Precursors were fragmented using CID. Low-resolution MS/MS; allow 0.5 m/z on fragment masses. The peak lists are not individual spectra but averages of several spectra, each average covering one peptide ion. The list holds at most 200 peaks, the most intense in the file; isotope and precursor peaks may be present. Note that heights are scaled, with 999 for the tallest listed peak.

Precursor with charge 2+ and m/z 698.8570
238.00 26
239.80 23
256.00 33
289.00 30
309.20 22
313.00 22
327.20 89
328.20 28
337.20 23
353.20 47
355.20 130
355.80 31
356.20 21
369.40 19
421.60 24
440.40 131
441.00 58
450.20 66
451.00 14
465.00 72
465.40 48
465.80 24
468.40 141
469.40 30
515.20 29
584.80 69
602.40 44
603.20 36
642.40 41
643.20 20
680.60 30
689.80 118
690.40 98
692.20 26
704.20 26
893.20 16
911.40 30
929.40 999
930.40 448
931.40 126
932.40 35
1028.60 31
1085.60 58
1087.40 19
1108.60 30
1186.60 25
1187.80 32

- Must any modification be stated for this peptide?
  The answer is no.

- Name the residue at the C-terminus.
  Arginine, i.e. R.

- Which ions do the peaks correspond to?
  y(6) (602.40); y(9) +PET (929.40); y(9)++ (465.40); y(10) +V (1028.60); y(11) +G (1085.60); y(12) +T (1186.60); y(13)++ +P (642.40); b(4) (369.40); b(5) +V (468.40); b(11) (1108.60); a(5) (440.40); p-H2O++ (689.80); b(5) 13C (469.40); y(9) 13C (930.40)

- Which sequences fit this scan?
  IPTGVPETSPEGGR, 0.99

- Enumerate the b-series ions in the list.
  b4, b5 and b11.

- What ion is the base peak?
  The peak at m/z 929.40 is the ion y(9), which here means the last 9 residues (PETSPEGGR), charge 1+.

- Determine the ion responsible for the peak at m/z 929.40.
  That peak, m/z 929.40, is y(9): the last 9 residues (PETSPEGGR), charge 1+.

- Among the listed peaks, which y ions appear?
  y6, y9, y10, y11, y12 and y13.